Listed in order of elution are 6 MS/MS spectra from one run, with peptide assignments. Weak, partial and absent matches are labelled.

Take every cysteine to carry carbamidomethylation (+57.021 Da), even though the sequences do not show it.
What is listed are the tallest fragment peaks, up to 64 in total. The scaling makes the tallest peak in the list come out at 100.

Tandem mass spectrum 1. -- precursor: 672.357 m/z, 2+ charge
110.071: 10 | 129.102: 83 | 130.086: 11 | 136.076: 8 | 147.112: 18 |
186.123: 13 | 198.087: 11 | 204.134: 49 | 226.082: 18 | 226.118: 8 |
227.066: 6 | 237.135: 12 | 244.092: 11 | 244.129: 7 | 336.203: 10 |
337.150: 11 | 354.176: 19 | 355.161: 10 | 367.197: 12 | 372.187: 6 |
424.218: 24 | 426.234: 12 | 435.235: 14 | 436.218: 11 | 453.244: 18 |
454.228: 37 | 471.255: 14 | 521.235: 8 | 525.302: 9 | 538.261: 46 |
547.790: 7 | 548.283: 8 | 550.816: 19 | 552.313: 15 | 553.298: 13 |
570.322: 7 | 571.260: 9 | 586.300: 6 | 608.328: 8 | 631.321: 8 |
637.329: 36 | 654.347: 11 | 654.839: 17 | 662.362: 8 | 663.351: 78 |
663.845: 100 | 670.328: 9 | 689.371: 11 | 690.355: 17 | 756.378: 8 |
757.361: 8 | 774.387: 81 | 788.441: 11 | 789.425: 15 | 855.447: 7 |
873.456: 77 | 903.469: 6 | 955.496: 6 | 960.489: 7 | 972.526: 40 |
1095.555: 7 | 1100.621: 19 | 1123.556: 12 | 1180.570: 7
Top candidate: QN(deam)KVVHVNGYGK
Reliability: 0.99
Close rivals: none in contention
Chemical formula: C59H94N18O18 | Organism: Homo sapiens
Assignments: 110.071 (immonium H) | 129.102 (y1-H2O) | 130.086 (y1-NH3) | 136.076 (immonium Y) | 147.112 (y1) | 186.123 (y2-H2O) | 204.134 (y2) | 226.082 (b2-H2O) | 227.066 (b2-NH3) | 237.135 (internal VH) | 244.092 (b2) | 244.129 (internal N(deam)K) | 336.203 (internal VVH) | 354.176 (b3-H2O) | 355.161 (b3-NH3) | 367.197 (y3) | 372.187 (b3) | 424.218 (y4) | 453.244 (b4-H2O) | 454.228 (b4-NH3) | 471.255 (b4) | 521.235 (y5-NH3) | 538.261 (y5) | 550.816 (y10++) | 552.313 (b5-H2O) | 553.298 (b5-NH3) | 570.322 (b5) | 608.328 (y11++) | 637.329 (y6) | 663.351 (precursor-H2O++) | 663.845 (precursor-NH3++) | 689.371 (b6-H2O) | 690.355 (b6-NH3) | 757.361 (y7-NH3) | 774.387 (y7) | 788.441 (b7-H2O) | 789.425 (b7-NH3) | 873.456 (y8) | 903.469 (b8-NH3) | 955.496 (y9-NH3) | 960.489 (b9-NH3) | 972.526 (y9) | 1100.621 (y10) | 1123.556 (b10-NH3) | 1180.570 (b11-NH3)

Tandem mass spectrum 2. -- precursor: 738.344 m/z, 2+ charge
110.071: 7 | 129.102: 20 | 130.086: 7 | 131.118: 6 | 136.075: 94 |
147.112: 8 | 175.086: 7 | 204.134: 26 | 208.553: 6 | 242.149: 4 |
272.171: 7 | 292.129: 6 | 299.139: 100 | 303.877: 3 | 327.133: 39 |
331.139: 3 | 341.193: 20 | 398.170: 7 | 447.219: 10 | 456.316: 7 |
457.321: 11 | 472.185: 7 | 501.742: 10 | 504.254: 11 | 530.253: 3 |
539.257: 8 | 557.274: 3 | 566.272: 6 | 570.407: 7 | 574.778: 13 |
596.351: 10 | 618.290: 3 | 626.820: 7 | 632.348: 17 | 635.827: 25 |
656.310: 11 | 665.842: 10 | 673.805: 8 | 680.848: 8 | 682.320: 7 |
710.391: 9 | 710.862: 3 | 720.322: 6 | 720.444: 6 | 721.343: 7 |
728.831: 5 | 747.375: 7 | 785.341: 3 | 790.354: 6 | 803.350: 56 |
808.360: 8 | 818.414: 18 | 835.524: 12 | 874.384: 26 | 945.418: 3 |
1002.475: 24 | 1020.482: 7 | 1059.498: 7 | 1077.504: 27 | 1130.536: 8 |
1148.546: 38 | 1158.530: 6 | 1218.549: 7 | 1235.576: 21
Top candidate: AVM(ox)NGLAPGSN(deam)GQDK
Reliability: 0.80
Close rivals: none in contention
Assignments: 129.102 (y1-H2O) | 130.086 (y1-NH3) | 147.112 (y1) | 447.219 (y4) | 472.185 (b5-NH3) | 656.310 (b7-NH3) | 785.341 (y8-H2O) | 803.350 (y8) | 874.384 (y9) | 1158.530 (y12)

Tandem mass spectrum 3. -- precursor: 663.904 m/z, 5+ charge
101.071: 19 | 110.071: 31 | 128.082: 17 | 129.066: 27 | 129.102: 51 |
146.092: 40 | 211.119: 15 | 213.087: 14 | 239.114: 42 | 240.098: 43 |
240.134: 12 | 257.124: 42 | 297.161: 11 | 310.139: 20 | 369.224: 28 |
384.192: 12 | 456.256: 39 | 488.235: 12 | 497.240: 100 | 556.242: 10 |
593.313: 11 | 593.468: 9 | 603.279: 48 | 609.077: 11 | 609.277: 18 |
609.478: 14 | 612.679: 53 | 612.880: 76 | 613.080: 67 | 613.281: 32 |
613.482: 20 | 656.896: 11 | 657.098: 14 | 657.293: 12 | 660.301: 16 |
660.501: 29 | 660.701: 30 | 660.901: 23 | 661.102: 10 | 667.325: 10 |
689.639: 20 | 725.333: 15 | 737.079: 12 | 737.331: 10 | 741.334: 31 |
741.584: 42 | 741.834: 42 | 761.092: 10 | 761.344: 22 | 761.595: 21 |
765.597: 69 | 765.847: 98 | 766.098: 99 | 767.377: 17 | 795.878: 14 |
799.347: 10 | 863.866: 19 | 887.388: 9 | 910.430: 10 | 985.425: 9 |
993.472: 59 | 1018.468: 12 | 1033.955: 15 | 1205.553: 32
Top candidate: QQPPN(deam)SFSQQHSETQGAEKPDPESSHSPPR
Reliability: 0.60
Close rivals: QQPPNSFSQQ(deam)HSETQGAEKPDPESSHSPPR [0.10]; QQPPNSFSQ(deam)QHSETQGAEKPDPESSHSPPR [0.10]
The peaks do not settle the modification site.
Organism: Homo sapiens
Assignments (top candidate): 101.071 (a1) | 110.071 (immonium H) | 239.114 (b2-H2O) | 240.098 (b2-NH3) | 257.124 (b2) | 297.161 (y5++) | 310.139 (internal PPN(deam)) | 369.224 (y3) | 384.192 (y7++) | 456.256 (y4) | 488.235 (y13+++) | 497.240 (y9++) | 593.313 (y5) | 603.279 (y11++) | 612.679 (y28^5) | 612.880 (y28^5 isotope) | 613.080 (y28^5 2nd isotope) | 613.281 (y28^5 3rd isotope) | 660.301 (precursor-H2O^5) | 660.501 (precursor-NH3^5) | 660.701 (precursor-NH3^5 isotope) | 660.901 (precursor-NH3^5 2nd isotope) | 661.102 (precursor-NH3^5 3rd isotope) | 667.325 (y12++) | 767.377 (y7) | 795.878 (y15++) | 799.347 (b14++) | 887.388 (b8) | 910.430 (y17++) | 993.472 (y9) | 1018.468 (y19++) | 1205.553 (y11)

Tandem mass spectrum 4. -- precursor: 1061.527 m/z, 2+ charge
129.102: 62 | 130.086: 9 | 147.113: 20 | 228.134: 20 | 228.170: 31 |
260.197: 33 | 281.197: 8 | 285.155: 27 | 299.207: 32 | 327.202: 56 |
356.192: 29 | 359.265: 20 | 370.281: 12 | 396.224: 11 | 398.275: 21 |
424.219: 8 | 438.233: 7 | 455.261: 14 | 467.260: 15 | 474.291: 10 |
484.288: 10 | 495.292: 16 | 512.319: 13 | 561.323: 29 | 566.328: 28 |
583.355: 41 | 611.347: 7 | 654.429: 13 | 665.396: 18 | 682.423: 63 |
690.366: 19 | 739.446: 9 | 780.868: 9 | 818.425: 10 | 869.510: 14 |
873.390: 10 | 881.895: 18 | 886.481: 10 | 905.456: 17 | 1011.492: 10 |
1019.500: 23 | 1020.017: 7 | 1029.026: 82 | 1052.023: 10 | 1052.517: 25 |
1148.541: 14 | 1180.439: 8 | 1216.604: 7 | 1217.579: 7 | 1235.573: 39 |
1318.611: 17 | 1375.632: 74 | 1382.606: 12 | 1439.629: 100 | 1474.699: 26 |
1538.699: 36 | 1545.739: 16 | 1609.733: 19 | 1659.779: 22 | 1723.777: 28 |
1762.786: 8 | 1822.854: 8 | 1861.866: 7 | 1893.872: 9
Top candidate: VKAVNAVGM(ox)SENSQESDVIK at M+1
Reliability: 0.99
Close rivals: none in contention
Chemical formula: C87H149N25O34S | Organism: Homo sapiens
Assignments: 129.102 (y1-H2O) | 130.086 (y1-NH3) | 147.113 (y1) | 228.134 (internal AVG) | 228.170 (b2) | 260.197 (y2) | 281.197 (b3-H2O) | 285.155 (internal AVN) | 299.207 (b3) | 356.192 (internal AVNA) | 359.265 (y3) | 370.281 (a4) | 398.275 (b4) | 474.291 (y4) | 495.292 (b5-NH3) | 512.319 (b5) | 561.323 (y5) | 566.328 (b6-NH3) | 583.355 (b6) | 654.429 (a7) | 665.396 (b7-NH3) | 682.423 (b7) | 690.366 (y6) | 739.446 (b8) | 780.868 (b15++) | 818.425 (y7) | 873.390 (b17-NH3++) | 881.895 (b17++) | 886.481 (b9) | 905.456 (y8) | 1011.492 (y19++) | 1019.500 (y9) | 1029.026 (precursor-CH4SO++) | 1052.023 (precursor-H2O++) | 1052.517 (precursor-NH3++) | 1148.541 (y10) | 1216.604 (b12) | 1235.573 (y11) | 1318.611 (y12-CH4SO) | 1375.632 (y13-CH4SO) | 1382.606 (y12) | 1439.629 (y13) | 1474.699 (y14-CH4SO) | 1538.699 (y14) | 1545.739 (y15-CH4SO) | 1609.733 (y15) | 1659.779 (y16-CH4SO) | 1723.777 (y16) | 1762.786 (b17) | 1822.854 (y17) | 1861.866 (b18) | 1893.872 (y18)

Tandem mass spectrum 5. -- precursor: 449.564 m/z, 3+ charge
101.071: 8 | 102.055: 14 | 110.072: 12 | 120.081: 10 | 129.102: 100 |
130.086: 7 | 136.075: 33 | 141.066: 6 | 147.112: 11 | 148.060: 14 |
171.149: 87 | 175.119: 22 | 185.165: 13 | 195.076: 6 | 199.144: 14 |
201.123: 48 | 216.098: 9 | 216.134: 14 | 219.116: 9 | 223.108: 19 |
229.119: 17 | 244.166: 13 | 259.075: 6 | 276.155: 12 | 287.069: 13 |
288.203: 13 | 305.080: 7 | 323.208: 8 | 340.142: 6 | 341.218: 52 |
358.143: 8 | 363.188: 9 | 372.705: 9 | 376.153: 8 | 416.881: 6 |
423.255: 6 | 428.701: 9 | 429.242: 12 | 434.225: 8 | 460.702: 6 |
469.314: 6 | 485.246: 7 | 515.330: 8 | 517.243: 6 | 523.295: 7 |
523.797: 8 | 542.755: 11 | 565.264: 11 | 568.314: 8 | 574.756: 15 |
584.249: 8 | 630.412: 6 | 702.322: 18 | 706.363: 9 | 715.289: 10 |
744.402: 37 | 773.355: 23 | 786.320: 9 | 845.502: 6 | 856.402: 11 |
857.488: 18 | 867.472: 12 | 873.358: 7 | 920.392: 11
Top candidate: NEM(ox)VIGW(diox)KPPK
Reliability: 0.90
Close rivals: none in contention
Chemical formula: C60H95N15O18S | Organism: Homo sapiens
Assignments: 102.055 (immonium E) | 129.102 (y1-H2O) | 130.086 (y1-NH3) | 147.112 (y1) | 216.098 (a2) | 244.166 (y2) | 323.208 (y3-H2O) | 341.218 (y3) | 372.705 (y6++) | 429.242 (y7++) | 469.314 (y4) | 744.402 (y6) | 857.488 (y7)

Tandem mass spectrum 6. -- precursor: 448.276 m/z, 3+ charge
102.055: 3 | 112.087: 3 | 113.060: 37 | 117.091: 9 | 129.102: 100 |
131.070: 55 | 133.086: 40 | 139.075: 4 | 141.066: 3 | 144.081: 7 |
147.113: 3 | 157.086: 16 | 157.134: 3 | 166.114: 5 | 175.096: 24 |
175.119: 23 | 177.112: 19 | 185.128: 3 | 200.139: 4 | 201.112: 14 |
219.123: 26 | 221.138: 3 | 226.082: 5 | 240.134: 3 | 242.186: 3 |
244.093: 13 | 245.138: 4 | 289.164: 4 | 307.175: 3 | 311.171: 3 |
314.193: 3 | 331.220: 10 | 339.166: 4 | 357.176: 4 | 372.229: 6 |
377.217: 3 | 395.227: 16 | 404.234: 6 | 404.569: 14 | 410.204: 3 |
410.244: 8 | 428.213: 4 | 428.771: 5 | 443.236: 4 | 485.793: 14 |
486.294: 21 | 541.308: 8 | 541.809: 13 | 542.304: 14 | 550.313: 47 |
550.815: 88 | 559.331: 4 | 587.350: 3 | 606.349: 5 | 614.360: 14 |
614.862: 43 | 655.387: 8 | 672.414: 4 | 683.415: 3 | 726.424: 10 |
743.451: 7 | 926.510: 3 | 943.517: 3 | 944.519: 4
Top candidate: LDKGLAALVRER at M+2
Reliability: 0.70
Close rivals: LKDGLAALVRER at M+2 [0.05]
Two adjacent residues could be the other way round.
Assignments (top candidate): 102.055 (immonium E) | 112.087 (immonium R-NH3) | 175.119 (y1) | 372.229 (y6++) | 443.236 (y3-NH3) | 542.304 (y4-NH3) | 559.331 (y4) | 614.360 (y11++) | 614.862 (y11++ isotope) | 655.387 (y5-NH3) | 672.414 (y5) | 726.424 (y6-NH3) | 743.451 (y6)

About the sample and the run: The sample comes from Homo sapiens. Sample conditions: material: right atrium biopsy; clinical group: mitral valve regurgitation; fraction: 12. Digest: trypsin. Data were collected with HCD fragmentation on Q Exactive.